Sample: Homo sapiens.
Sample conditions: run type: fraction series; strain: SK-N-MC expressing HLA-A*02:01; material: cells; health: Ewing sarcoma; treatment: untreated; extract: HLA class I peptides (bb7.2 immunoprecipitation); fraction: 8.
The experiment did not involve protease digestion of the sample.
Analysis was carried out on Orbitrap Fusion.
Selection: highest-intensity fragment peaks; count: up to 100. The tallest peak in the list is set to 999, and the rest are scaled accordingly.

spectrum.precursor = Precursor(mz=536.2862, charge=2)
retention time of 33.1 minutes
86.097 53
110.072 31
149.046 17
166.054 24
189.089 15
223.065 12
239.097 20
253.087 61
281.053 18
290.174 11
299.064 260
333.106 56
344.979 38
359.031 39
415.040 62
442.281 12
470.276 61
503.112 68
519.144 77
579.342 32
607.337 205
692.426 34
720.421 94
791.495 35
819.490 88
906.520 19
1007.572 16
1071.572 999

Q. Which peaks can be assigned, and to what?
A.
- y1, 166.054
- y2, 253.087
- b4, 470.276
- b5, 607.337
- b6, 720.421
- b7, 819.490
- b8, 906.520
- y2-CH4SO, 189.089
- a4, 442.281
- a5, 579.342
- a6, 692.426
- a7, 791.495
- precursor, 1071.572
- imm L/I, 86.097
- imm H, 110.072

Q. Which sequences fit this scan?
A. RLAEHIVSM(ox) - 0.99

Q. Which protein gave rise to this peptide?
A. Ubiquitin carboxyl-terminal hydrolase 34 (USP34, Q70CQ2), residues 2579 to 2587.

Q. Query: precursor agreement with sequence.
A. +3.3 ppm, based on a calculated m/z of 536.2844.

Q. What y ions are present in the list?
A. y1 and y2.

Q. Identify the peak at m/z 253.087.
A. m/z 253.087 corresponds to y2, i.e. the last 2 residues (SM), charge 1+.